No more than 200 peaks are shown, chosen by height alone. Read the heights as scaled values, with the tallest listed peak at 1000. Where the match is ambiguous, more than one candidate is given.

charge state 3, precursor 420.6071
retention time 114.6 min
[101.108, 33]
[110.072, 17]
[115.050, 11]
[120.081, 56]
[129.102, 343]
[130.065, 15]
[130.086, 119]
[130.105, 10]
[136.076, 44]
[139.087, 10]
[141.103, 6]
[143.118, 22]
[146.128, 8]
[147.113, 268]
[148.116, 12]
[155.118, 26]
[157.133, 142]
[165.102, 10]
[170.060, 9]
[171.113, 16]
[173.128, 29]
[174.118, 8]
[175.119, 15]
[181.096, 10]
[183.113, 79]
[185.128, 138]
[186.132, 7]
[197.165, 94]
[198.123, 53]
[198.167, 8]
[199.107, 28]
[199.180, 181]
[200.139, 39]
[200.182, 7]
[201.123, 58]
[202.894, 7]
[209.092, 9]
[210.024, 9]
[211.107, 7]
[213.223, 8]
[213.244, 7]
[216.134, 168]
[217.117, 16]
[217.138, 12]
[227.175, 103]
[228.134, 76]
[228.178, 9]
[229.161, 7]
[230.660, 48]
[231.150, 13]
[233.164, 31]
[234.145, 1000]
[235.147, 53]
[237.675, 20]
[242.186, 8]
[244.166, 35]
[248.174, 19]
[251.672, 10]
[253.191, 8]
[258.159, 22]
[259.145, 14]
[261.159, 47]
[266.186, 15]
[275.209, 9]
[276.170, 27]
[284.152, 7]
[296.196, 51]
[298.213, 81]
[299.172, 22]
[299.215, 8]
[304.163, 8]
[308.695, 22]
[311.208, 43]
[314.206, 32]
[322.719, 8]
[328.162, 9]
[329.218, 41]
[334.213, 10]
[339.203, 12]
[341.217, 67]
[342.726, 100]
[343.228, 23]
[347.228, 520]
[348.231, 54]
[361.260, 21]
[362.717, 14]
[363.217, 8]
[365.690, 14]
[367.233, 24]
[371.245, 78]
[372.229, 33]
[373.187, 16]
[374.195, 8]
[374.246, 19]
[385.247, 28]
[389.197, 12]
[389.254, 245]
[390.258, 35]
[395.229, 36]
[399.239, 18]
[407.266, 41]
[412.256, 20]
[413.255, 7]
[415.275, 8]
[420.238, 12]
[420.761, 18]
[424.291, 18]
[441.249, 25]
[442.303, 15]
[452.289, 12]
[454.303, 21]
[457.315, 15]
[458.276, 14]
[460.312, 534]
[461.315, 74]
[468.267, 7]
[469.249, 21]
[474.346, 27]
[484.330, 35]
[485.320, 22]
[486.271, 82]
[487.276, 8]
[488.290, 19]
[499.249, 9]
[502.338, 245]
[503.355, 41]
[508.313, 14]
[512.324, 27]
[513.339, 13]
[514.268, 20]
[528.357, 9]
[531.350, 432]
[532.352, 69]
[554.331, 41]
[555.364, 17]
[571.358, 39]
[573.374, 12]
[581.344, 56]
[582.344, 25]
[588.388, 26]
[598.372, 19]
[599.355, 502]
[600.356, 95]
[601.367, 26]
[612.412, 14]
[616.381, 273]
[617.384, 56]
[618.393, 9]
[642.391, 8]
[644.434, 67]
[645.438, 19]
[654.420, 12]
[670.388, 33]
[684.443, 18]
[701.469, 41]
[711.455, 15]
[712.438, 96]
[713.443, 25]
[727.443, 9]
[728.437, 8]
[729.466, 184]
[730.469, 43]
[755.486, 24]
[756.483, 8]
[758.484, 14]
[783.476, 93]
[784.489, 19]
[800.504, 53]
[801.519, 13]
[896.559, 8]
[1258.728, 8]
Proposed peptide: KFLLNLAIISK, probability 0.99
Theoretical neutral mass: 1258.8013 Da | Mass error: -1.4 ppm | Explained intensity: 81% | Protein: Long-chain-fatty-acid--CoA ligase 5 (Acsl5, Q8JZR0) | Protein positions: 372-382 | Taxon: Mus musculus | Order taken from the database: K1-F2
Ion assignments: 101.108 a1; 120.081 immonium F; 129.102 y1-H2O; 130.086 y1-NH3; 130.105 y1-H2O M+1; 147.113 y1; 148.116 y1 M+1; 157.133 int(LA-CO); 173.128 int(IS-CO); 174.118 y3(2+); 183.113 int(IS-H2O); 185.128 int(LA); 186.132 int(LA) M+1; 199.180 int(LL-CO); 200.139 int(LN-CO); 200.182 int(LL-CO) M+1; 201.123 int(IS); 216.134 y2-H2O; 217.117 y2-NH3; 217.138 y2-H2O M+1; 227.175 int(LL); 228.134 int(LN); 228.178 int(LL) M+1; 230.660 y4(2+); 233.164 int(FL-CO); 234.145 y2; 235.147 y2 M+1; 248.174 a2; 251.672 b4(2+); 258.159 b2-H2O; 259.145 b2-NH3; 261.159 int(FL); 276.170 b2; 298.213 int(LAI); 299.172 int(NLA); 299.215 int(LAI) M+1; 308.695 b5(2+); 314.206 y6-NH3(2+); 322.719 y6(2+); 329.218 y3-H2O; 341.217 int(LLN); 347.228 y3; 348.231 y3 M+1; 361.260 a3; 371.245 b3-H2O; 372.229 b3-NH3; 374.246 int(FLL); 385.247 int(AIIS); 389.254 b3; 390.258 b3 M+1; 412.256 int(LNLA); 413.255 int(LNLA) M+1; 442.303 y4-H2O; 454.303 int(LLNL); 460.312 y4; 461.315 y4 M+1; 474.346 a4; 484.330 b4-H2O; 488.290 int(FLLN); 502.338 b4; 513.339 y5-H2O; 531.350 y5; 532.352 y5 M+1; 588.388 a5; 598.372 b5-H2O; 599.355 b5-NH3; 600.356 b5-NH3 M+1; 616.381 b5; 617.384 b5 M+1; 618.393 b5 M+2; 644.434 y6; 645.438 y6 M+1; 701.469 a6; 711.455 b6-H2O; 712.438 b6-NH3; 713.443 b6-NH3 M+1; 729.466 b6; 730.469 b6 M+1; 783.476 b7-NH3; 800.504 b7; 896.559 b8-NH3

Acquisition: The analysed material came from Mus musculus. Digested with trypsin.